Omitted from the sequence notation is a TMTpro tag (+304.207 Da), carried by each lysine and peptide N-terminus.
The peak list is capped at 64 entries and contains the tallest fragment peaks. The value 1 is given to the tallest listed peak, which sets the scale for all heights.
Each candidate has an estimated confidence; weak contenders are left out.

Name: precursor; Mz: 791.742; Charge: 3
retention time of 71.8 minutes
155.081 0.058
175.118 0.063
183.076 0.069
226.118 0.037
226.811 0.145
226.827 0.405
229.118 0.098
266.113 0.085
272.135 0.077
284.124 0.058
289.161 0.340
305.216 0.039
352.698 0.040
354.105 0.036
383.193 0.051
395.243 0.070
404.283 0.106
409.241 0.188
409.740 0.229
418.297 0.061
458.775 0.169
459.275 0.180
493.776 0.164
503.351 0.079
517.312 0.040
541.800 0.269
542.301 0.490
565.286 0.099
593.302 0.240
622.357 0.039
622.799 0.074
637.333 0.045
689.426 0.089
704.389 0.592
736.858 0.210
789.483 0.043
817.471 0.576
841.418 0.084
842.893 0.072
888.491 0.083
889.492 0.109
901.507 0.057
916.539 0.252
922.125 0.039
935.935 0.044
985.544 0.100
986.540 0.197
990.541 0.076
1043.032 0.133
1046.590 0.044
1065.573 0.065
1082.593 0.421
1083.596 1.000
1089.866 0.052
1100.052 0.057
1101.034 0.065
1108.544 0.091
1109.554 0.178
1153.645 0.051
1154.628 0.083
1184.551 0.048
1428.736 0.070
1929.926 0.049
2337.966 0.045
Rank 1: VVWPDLDDAQRQELDNR
Probability correct: 99%
Chemical formula: C96[13C]7H162N28[15N]2O34 | Calculated mass: 2372.2045 Da | Cleavages seen: 8 of 16 | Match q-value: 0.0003 | Measured neutral mass: 2372.204 Da
Fragment assignments:
y2 289.161
y12^2+ 736.858
b15^2+ 1043.032
b1 404.283
y9^2+ 565.286
b3 689.426
b2 503.351
y2-NH3 272.135
y10^2+ 622.799
y14^2+ 842.893
y1 175.118
b16^2+ 1100.052
b5 901.507
y15^2+ 935.935
cleaved tag 305.216
Likely interfering peptide: IDGNLVEATAPPAGTAAAIASR (3+), giving b4 704.389, b5 817.471, y10 888.491, b6 916.539, y11 985.544, y12 1082.593

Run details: Cleavage enzyme: trypsin. Spectra from Orbitrap Fusion Lumos.